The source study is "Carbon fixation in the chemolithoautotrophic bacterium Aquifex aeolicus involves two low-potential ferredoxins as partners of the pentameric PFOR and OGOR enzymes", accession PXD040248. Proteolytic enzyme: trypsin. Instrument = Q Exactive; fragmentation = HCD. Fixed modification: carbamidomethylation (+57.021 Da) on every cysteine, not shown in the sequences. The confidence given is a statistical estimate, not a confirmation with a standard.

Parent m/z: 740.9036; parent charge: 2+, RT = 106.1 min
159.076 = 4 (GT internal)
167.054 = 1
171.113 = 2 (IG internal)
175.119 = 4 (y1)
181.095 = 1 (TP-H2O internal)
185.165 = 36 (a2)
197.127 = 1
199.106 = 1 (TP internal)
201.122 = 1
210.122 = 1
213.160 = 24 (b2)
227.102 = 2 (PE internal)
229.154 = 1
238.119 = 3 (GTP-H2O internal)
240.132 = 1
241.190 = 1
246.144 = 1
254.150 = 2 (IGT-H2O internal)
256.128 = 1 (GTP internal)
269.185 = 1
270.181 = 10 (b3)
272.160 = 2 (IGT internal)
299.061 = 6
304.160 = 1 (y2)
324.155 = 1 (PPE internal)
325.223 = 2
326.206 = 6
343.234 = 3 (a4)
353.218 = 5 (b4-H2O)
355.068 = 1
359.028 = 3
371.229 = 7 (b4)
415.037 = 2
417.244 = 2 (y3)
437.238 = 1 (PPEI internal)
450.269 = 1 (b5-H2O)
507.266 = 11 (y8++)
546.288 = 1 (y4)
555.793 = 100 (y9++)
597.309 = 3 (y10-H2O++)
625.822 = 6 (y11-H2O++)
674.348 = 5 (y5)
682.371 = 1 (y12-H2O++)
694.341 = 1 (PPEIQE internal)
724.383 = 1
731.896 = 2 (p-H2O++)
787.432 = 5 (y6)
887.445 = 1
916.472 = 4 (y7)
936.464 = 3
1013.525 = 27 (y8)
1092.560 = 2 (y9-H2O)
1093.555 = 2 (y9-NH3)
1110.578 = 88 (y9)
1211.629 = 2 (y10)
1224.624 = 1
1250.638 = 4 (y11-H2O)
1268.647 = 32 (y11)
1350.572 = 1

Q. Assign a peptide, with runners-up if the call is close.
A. VIGTPPEIQEIER 99%

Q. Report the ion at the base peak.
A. The m/z 555.793 peak is y9++, meaning the last 9 residues (PPEIQEIER), charge 2+.

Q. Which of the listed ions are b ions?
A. b2, b3 and b4.